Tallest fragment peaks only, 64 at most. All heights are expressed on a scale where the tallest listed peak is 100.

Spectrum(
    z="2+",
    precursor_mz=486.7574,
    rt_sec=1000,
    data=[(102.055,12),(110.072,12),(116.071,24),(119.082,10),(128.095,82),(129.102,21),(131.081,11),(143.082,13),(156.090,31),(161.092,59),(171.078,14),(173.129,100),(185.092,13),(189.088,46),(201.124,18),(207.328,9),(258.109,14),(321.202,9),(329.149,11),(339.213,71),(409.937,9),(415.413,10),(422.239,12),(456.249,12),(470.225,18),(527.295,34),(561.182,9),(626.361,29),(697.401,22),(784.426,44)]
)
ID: TSSAVSTPSK(+8), almost certain, 99%
Calculated monoisotopic mass: 971.5015 Da; Precursor mass error: -1.3 ppm; Bond coverage: 5 of 9; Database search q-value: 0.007; Organism: Homo sapiens; Measured neutral mass: 971.500 Da; Order taken from the database: T1-S2, S6-T7, P8-K10
Fragment matches: 339.213: y3 | 161.092: a2 | 189.088: b2 | 784.426: y8 | 527.295: y5 | 626.361: y6 | 697.401: y7 | 171.078: b2-H2O | 258.109: b3-H2O | 185.092: int PS | 329.149: b4-H2O | 321.202: y3-H2O

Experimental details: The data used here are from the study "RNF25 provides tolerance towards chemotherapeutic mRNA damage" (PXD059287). The sample was obtained from Homo sapiens. Experimental condition: strain: HAP1; material: cells; dose: 5 µM; time: 4 hours; extract: diGly (ubiquitin remnant) peptide enrichment. Digestion protease: trypsin. Recorded with HCD fragmentation (instrument: Q Exactive Plus).